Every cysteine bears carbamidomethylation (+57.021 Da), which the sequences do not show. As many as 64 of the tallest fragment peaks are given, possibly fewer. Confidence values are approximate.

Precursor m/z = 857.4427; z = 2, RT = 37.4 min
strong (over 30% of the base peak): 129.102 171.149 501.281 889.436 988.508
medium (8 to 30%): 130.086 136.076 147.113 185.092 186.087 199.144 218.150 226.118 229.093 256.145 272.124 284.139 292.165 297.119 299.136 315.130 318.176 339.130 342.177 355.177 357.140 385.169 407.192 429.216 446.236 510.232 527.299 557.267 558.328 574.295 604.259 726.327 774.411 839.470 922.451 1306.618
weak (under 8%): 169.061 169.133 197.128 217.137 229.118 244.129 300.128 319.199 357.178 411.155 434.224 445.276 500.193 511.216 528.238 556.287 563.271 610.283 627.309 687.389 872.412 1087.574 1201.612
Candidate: VVEGQNVVDSIQQGNK (99%)
Modifications: none; Elemental formula: C71H120N22O27; Bond coverage: 10 of 15; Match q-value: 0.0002; Protein match: peptidylprolyl isomerase (TDE_2391, Q73JM6); Species: Treponema denticola; Neutral mass: 1712.871 Da; Order not fixed by the main ion series: E3-Q5, S10-I11, G14-N15
Fragment ions:
147.113	y1
318.176	y3
446.236	y4
574.295	y5
774.411	y7
889.436	y8
988.508	y9
1087.574	y10
1201.612	y11
199.144	b2
627.309	b6
129.102	y1-H2O
130.086	y1-NH3
244.129	y2-NH3
557.267	y5-NH3
872.412	y8-NH3
610.283	b6-NH3
171.149	a2
297.119	int. EGQ-H2O
300.128	int. GQN
315.130	int. EGQ
342.177	int. QNV

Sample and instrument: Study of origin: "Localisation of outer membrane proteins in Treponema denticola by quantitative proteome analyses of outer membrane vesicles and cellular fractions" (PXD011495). The sample derives from Treponema denticola ATCC 35405. Protease for the digest: trypsin. Spectra from Q Exactive.